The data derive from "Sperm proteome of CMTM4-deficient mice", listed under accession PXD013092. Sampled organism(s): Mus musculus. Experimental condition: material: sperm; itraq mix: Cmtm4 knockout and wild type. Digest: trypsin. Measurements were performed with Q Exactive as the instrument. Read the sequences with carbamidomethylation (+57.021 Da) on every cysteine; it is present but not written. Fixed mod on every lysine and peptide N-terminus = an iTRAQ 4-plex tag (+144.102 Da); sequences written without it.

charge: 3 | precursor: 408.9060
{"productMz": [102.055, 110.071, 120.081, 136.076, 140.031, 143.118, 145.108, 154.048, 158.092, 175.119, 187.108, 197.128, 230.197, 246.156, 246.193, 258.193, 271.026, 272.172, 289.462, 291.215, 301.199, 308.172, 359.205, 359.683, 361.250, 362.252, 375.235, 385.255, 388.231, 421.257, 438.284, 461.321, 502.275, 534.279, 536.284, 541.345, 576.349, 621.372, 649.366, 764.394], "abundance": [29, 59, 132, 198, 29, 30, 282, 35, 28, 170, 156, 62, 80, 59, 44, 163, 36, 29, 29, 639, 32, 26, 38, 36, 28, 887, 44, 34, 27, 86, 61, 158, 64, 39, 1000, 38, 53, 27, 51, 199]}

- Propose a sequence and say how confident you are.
  LYDIDVAK
P(correct): 99%
Runners-up: none

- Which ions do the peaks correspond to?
  136.08,Imm-Y
145.11,intact tag
230.20,a1
258.19,b1
291.22,y1
362.25,y2
421.26,b2
461.32,y3
536.28,b3
576.35,y4
621.37,a4
649.37,b4
764.39,b5

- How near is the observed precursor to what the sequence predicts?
  Error in ppm: -3.5 (calculated m/z 408.9075).

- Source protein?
  Large ribosomal subunit protein uL23 (Rpl23a, P62751), residues 116 to 123.